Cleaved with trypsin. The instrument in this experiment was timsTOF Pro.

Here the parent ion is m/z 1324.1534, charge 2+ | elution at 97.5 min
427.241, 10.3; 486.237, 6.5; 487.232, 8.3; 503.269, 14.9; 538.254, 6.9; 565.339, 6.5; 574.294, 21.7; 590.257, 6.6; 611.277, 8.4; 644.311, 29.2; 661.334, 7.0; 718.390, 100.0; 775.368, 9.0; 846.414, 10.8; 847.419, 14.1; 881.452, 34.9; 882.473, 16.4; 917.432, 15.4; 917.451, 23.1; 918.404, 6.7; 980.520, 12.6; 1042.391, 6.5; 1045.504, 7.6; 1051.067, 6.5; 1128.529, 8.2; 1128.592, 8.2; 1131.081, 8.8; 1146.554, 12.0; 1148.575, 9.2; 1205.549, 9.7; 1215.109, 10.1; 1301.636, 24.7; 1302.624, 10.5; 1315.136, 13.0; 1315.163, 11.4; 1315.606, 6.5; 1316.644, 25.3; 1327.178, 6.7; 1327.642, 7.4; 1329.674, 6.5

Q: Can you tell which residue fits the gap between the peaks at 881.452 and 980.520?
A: The gap is 99.068, which matches valine (V), residue mass 99.068.

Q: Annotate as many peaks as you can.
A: 718.390 [y6], 881.452 [y7 +Y], 980.520 [y8 +V], 1301.636 [y10 +C(pam)F], 1215.109 [y24(2+)], 503.269 [b5], 574.294 [b6 +A], 661.334 [b7 +S], 775.368 [b9 +GG], 846.414 [b10 +A], 917.451 [b11 +A], 1045.504 [b13 +GA], 1146.554 [b14 +T], 486.237 [b5-17], 644.311 [b7-17], 1128.529 [b14-18], 1315.136 [precursor-18(2+)]

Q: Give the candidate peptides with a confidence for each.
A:
- FAGNLASGGAAGATSLC(pam)FVYPLDFAR	very high

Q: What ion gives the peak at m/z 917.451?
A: The ion observed at m/z 917.451 is b11. It represents the first 11 residues (FAGNLASGGAA), charge 1+.

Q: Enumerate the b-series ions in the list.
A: b5, b6, b7, b9, b10, b11, b13 and b14.

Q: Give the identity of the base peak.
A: mz=718.390; ion=y6; description=the last 6 residues (PLDFAR), charge 1+

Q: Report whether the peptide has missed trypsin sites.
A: Missed cleavages: none.